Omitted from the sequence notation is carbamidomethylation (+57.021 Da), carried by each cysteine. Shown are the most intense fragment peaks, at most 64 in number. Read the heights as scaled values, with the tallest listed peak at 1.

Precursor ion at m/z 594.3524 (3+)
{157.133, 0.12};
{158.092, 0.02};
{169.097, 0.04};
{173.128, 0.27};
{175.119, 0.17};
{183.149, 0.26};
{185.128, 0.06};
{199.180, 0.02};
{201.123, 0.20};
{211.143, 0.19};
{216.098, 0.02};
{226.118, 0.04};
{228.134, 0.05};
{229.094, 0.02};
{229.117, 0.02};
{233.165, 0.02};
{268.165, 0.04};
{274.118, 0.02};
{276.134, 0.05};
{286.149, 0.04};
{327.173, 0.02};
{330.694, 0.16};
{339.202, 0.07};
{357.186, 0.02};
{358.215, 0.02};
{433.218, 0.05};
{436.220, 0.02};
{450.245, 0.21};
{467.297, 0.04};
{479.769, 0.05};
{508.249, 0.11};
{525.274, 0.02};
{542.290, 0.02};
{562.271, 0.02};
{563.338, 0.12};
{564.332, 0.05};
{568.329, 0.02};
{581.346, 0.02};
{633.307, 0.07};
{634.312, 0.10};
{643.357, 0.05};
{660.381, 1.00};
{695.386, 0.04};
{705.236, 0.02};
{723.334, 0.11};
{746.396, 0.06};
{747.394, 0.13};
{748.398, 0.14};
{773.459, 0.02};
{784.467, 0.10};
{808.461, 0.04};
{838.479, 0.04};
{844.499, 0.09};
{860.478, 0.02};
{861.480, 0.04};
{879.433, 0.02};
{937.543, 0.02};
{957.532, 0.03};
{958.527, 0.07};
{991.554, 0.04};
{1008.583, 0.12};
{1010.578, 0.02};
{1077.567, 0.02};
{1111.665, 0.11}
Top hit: SLLNNKPAVAIPIFQR (prob. 99%)
Precursor mass error: -0.3 ppm
Assigned peaks: 157.133 = internal-AI-CO, 158.092 = y1-NH3, 169.097 = internal-PA, 173.128 = a2, 175.119 = y1, 183.149 = internal-IP-CO, 185.128 = internal-AI, 201.123 = b2, 211.143 = internal-IP, 228.134 = internal-LN, 229.094 = internal-NN, 268.165 = internal-PAV, 276.134 = internal-FQ, 286.149 = y2-NH3, 330.694 = y5^2, 339.202 = internal-PAVA, 357.186 = internal-NNK, 433.218 = y3-NH3, 450.245 = y3, 542.290 = b5, 643.357 = y5-NH3, 660.381 = y5, 773.459 = y6, 838.479 = b8, 844.499 = y7, 937.543 = b9, 991.554 = b10-NH3, 1008.583 = b10, 1111.665 = y10

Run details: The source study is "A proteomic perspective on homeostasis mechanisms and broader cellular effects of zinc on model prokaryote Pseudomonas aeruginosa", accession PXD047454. Organism: Pseudomonas aeruginosa PAO1. Experimental condition: material: cells; medium: M9 minimal medium; time: 16 h (mid-log phase). Enzymatic digestion was performed using trypsin. Data acquired on Q Exactive.